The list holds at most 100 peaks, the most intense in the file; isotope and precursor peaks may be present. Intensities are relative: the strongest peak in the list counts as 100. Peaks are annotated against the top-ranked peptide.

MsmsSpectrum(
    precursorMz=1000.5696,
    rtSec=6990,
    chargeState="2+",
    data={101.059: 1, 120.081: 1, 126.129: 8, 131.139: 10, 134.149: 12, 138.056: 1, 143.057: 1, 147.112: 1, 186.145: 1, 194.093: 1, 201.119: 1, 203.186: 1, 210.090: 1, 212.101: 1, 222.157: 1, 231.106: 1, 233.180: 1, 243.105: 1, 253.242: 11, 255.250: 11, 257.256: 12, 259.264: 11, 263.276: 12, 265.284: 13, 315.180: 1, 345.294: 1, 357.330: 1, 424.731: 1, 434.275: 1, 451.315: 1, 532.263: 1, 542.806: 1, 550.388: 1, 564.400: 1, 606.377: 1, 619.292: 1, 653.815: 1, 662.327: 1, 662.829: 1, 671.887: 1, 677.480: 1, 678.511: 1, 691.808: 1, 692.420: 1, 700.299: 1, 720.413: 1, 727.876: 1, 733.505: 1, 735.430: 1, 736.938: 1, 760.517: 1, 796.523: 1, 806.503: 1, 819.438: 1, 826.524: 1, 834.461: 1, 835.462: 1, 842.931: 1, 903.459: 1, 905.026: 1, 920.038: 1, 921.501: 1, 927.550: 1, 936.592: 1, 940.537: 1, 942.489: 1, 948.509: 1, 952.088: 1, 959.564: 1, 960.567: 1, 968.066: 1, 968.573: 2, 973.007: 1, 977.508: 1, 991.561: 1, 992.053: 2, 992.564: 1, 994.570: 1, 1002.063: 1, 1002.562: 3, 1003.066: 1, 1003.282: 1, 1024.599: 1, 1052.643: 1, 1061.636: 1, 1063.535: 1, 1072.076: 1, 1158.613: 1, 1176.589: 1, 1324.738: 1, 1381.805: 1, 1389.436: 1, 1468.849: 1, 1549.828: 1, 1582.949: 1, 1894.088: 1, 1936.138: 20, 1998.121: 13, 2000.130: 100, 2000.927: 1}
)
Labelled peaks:
| m/z | ion |
|---|---|
| 451.315 | y(1) +K(+304.21) |
| 564.400 | y(2) +I |
| 677.480 | y(3) +L |
| 1052.643 | y(6) +DIM(+15.99) |
| 720.413 | b(4) |
| 834.461 | b(5) +N |
| 948.509 | b(6) +N |
| 1063.535 | b(7) +D |
| 1549.828 | b(11) |
| 1158.613 | b(8)-H2O |
| 968.573 | parent-CH4SO^2 |
| 991.561 | parent-H2O^2 |
| 992.053 | parent-NH3^2 |
| 2000.130 | parent |
| 126.129 | reporter |
| 131.139 | reporter |
| 134.149 | reporter |
| 835.462 | b(5) M+1 |
Best candidate: (+304.21)-SNTLNNDIM(+15.99)LIK(+304.21)
Estimated confidence: 0.60
Alternatives: none

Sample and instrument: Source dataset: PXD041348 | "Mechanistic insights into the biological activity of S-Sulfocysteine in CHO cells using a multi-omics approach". The sample material stems from Cricetulus griseus. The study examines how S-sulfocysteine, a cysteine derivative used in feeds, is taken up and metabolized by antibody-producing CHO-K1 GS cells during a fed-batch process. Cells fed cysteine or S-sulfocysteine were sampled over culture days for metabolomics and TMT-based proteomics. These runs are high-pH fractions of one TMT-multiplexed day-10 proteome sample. Sample conditions: run type: fraction series; strain: CHO-K1 GS; material: cells; extract: tryptic peptides, high pH reversed-phase fraction; fraction: fraction 3. The sample was digested using trypsin. Mass spectrometer: timsTOF Pro.